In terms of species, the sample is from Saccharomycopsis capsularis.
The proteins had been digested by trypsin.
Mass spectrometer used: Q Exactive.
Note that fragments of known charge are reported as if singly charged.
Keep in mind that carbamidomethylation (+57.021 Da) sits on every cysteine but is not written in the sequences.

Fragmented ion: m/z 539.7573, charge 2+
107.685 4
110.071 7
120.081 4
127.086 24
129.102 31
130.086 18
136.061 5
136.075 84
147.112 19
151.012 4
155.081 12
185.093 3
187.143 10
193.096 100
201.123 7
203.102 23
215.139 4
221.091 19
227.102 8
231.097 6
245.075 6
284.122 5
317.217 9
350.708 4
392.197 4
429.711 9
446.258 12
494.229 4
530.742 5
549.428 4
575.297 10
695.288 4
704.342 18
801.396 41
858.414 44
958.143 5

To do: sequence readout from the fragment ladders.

With a charge of 2+, the precursor at m/z 539.7573 amounts to 1077.500 Da as a neutral molecule.

The y ladder begins at 19.018 (water plus a proton) and is read from the C-terminus:
y1 147.112: +128.094 = K
y3 317.217: +170.105 = a gap consistent with A + V, or G + L/I
y4 446.258: +129.041 = E
y5 575.297: +129.039 = E
y6 704.342: +129.045 = E
y7 801.396: +97.054 = P
y8 858.414: +57.018 = G
Delta (MH+ - last y): 220.09 = a gap consistent with G + Y

Combined: [gap 220.09]GPEEE[gap 170.105]K. These steps give only the mass of each gap.

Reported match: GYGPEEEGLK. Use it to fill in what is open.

GY weighs 220.085, for the gap of 220.09.
GL weighs 170.106, for the gap of 170.105.
Calculated mass 1077.498 Da; observed 1077.500 Da.

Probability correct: 0.99
Peak identities: int(GP-CO) at 127.086 | y1-H2O at 129.102 | y1-NH3 at 130.086 | imm Y at 136.075 | y1 at 147.112 | int(GP) at 155.081 | a2 at 193.096 | b2 at 221.091 | int(PE) at 227.102 | int(GPE) at 284.122 | y3 at 317.217 | y7-H2O++ at 392.197 | y8++ at 429.711 | y4 at 446.258 | prec-H2O++ at 530.742 | y5 at 575.297 | y6 at 704.342 | y7 at 801.396 | y8 at 858.414